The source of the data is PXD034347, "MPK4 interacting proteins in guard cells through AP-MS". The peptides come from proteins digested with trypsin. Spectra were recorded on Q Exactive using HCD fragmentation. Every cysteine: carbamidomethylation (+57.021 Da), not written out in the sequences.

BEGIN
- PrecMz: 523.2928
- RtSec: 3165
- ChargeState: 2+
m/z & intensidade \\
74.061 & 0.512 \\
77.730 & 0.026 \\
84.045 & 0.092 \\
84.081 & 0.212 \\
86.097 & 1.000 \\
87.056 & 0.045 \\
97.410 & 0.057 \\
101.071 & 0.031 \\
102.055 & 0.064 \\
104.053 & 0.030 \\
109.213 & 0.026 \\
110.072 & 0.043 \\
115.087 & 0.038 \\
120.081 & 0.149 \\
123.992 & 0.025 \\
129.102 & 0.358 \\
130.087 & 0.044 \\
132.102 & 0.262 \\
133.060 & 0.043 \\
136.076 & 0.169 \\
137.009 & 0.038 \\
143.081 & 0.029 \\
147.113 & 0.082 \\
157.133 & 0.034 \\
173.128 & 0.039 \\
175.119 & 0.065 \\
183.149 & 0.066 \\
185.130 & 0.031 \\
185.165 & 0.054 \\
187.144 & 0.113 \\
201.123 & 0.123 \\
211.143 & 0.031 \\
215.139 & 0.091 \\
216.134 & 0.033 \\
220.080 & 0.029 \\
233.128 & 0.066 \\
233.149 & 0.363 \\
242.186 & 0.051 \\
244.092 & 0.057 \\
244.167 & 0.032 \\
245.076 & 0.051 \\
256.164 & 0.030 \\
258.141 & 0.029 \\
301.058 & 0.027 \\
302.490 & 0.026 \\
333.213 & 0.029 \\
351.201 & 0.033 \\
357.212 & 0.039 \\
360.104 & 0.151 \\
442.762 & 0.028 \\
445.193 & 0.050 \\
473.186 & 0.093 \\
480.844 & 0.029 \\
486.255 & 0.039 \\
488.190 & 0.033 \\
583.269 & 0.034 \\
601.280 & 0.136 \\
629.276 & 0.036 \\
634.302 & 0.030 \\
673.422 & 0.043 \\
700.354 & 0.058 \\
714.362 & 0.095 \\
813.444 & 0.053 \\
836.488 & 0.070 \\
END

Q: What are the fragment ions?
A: 132.102 is y1, 233.149 is y2, 242.186 is b2, 357.212 is b3, 486.255 is b4, 601.280 is b5, 714.362 is b6, 215.139 is y2-H2O, 583.269 is b5-H2O, 360.104 is int DED, 473.186 is int DEDI, 74.061 is Imm-T, 84.045 is Imm-E-H2O, 84.081 is Imm-K-NH3, 86.097 is Imm-L/I, 102.055 is Imm-E

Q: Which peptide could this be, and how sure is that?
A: {"IKDEDIVTL": "high"}